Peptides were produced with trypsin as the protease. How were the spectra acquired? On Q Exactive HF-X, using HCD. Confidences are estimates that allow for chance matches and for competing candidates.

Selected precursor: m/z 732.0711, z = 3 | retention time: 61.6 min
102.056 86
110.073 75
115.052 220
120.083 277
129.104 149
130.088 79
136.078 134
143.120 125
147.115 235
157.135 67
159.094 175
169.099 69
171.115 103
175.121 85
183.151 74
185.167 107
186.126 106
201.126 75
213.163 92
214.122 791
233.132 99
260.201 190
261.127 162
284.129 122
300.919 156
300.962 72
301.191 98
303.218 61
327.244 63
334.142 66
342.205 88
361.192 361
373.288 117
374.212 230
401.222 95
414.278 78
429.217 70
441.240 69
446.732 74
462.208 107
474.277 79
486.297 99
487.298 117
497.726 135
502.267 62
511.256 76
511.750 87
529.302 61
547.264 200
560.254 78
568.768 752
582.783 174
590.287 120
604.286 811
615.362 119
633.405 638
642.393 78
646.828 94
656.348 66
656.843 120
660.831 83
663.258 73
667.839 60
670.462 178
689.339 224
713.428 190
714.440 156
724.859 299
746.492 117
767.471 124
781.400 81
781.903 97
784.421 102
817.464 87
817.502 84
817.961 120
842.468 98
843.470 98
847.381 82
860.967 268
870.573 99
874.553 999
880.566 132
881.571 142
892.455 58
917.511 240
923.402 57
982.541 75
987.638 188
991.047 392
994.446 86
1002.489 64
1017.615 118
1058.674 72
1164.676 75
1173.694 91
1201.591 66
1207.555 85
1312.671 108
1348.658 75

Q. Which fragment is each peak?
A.
147.115 y1
260.201 y2
373.288 y3
633.405 y5
746.492 y6
874.553 y8
987.638 y9
1058.674 y10
1173.694 y11
860.967 y16(2+)
917.511 y17(2+)
991.047 y18(2+)
115.052 b1
214.122 b2
361.192 b3
474.277 b4
892.455 b8
446.732 b8(2+)
511.256 b9(2+)
568.768 b10(2+)
1207.555 b11
604.286 b11(2+)
660.831 b12(2+)
689.339 b13(2+)
724.859 b14(2+)
781.400 b15(2+)
129.104 y1-H2O
130.088 y1-NH3
982.541 y18-NH3(2+)
186.126 a2
143.120 int IG-CO
171.115 int IG
201.126 int LS
233.132 int PY-CO
261.127 int PY
374.212 int LPY
487.298 int LPYL
102.056 immonium E
110.073 immonium H
120.083 immonium F
136.078 immonium Y
781.903 b15(2+) isotope

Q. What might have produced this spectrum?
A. (carb)-AVFLSHGHEDAIGALPYLLK
ID confidence: 0.85
Next best: nothing close

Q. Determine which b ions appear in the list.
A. b1, b2, b3, b4, b8, b9, b10, b11, b12, b13, b14 and b15.

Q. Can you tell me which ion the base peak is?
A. The peak at m/z 874.553 comes from y8, that is, the last 8 residues (GALPYLLK), charge 1+.

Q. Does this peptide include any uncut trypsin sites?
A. No missed cleavages.